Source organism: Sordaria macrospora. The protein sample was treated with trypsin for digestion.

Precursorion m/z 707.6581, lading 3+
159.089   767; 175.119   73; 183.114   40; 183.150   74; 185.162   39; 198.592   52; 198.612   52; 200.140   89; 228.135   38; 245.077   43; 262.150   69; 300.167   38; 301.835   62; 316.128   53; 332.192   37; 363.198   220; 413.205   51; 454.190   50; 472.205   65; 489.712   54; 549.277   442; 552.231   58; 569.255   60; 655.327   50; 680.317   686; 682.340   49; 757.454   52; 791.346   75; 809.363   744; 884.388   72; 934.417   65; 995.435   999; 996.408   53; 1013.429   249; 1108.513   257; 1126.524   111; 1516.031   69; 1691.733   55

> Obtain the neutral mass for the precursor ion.
From (m/z − 1.00728) × 3 we get 2119.952 Da.

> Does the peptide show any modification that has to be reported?
No modification to report.

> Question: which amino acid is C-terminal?
R, that is, arginine.

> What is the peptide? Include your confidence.
* QVEDPLSDELWEMWTSR, probability 0.99

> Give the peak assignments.
175.119 y1, 262.150 y2, 363.198 y3, 549.277 y4, 680.317 y5, 809.363 y6, 995.435 y7, 1108.513 y8, 228.135 b2, 472.205 b4, 569.255 b5, 682.340 b6, 884.388 b8, 1013.429 b9, 1126.524 b10, 791.346 y6-H2O, 489.712 y7-NH3²⁺, 454.190 b4-H2O, 552.231 b5-NH3, 996.408 b9-NH3, 200.140 a2, 245.077 int. ED, 316.128 int. WE, 413.205 int. DPLS, 655.327 int. PLSDEL

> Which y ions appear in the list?
y1, y2, y3, y4, y5, y6, y7 and y8.